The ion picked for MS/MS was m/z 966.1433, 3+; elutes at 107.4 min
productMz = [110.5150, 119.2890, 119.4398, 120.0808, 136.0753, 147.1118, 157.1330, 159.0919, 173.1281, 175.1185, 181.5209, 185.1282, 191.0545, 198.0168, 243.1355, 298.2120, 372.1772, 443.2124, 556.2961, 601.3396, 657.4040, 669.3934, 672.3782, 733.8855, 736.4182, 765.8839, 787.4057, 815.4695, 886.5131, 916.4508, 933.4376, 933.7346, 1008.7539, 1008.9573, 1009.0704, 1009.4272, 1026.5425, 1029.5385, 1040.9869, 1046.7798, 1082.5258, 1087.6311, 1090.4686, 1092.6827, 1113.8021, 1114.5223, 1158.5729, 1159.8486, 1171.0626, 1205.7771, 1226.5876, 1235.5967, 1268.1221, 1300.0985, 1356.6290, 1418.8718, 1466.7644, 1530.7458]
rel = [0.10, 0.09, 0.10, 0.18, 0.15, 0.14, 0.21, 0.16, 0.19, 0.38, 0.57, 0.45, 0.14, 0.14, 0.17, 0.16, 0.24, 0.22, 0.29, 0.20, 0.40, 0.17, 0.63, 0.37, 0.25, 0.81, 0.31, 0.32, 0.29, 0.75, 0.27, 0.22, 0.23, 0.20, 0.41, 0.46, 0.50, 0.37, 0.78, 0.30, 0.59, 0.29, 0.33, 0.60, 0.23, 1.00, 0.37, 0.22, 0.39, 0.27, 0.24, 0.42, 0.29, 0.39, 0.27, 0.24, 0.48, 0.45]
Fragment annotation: 175.1185 y1, 601.3396 y6, 672.3782 y7, 787.4057 y8, 916.4508 y9, 1029.5385 y10, 1158.5729 y11, 1530.7458 y14, 765.8839 y14 2+, 933.4376 y17 2+, 1040.9869 y19 2+, 1114.5223 y20 2+, 1171.0626 y21 2+, 1235.5967 y22 2+, 1300.0985 y23 2+, 1356.6290 y24 2+, 185.1282 b2, 298.2120 b3, 556.2961 b5, 1466.7644 y14-CH4SO, 733.8855 y14-CH4SO 2+, 1226.5876 y22-H2O 2+, 157.1330 a2, 243.1355 internal IE, 372.1772 internal IEE, 120.0808 Imm-F, 136.0753 Imm-Y
Call: ALIEELFSQGYDPM[Oxidation]KEIEDAANAGIR (0.99)
Modifications: oxidation on M14 | Intensity explained: 55% | Cleavages seen: 15 of 25 | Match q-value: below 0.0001 | Protein's organism: Toxoplasma gondii | Measured neutral mass: 2895.408 Da | Order not fixed by the main ion series: A1-L2, S8-Q9, G10-D12, P13-K15, A21-I25

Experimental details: The sample analysed here came from Toxoplasma gondii ME49. The study asks how formin 1 (FRM1) in Toxoplasma gondii is positioned at the parasite apex and regulated during the switch from intracellular replication to motility. Proteins bound to beads, likely co-purifying with FRM1, were identified by mass spectrometry; this revealed a complex with a protein methyltransferase. Conditions of this sample: strain: ME49; extract: in-gel tryptic digest. enzyme=trypsin. Instrument = Orbitrap Eclipse.